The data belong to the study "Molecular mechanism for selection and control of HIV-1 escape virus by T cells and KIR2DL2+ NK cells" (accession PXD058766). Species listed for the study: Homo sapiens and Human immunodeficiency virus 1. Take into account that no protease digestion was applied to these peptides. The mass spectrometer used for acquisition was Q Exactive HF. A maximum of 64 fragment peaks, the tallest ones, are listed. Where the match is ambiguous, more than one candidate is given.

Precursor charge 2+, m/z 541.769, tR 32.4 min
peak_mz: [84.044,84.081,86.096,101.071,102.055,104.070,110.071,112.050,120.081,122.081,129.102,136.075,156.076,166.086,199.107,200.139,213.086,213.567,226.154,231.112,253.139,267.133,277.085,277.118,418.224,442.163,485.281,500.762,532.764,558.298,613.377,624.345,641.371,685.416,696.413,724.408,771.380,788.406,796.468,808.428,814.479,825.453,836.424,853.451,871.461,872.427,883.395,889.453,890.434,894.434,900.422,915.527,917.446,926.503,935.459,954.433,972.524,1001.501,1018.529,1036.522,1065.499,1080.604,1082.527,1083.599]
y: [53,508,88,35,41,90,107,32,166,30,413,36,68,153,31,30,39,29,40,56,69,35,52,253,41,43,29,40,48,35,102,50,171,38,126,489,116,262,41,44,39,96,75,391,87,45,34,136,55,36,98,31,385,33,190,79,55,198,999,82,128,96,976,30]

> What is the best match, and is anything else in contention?
KAREGVM[+15.9949]EF 99%

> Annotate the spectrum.
84.044 imm. E-H2O; 84.081 imm. K-NH3; 102.055 imm. E; 120.081 imm. F; 166.086 y1; 200.139 b2; 277.118 y2-H2O; 442.163 y3; 485.281 b4; 532.764 precursor-H2O++; 613.377 a6; 624.345 b6-NH3; 641.371 b6; 724.408 b7-CH4SO; 771.380 b7-NH3; 788.406 b7; 853.451 b8-CH4SO; 883.395 y7; 889.453 a8; 890.434 y8-CH4SO; 900.422 b8-NH3; 917.446 b8; 954.433 y8; 1082.527 precursor

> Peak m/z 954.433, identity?
m/z 954.433 represents y8, namely the last 8 residues (AREGVMEF), charge 1+.

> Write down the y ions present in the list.
y1, y3, y7 and y8.

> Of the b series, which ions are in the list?
b2, b4, b6, b7 and b8.

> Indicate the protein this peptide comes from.
NADH-ubiquinone oxidoreductase 75 kDa subunit, mitochondrial (NDUFS1, P28331, Homo sapiens), residues 111 to 119.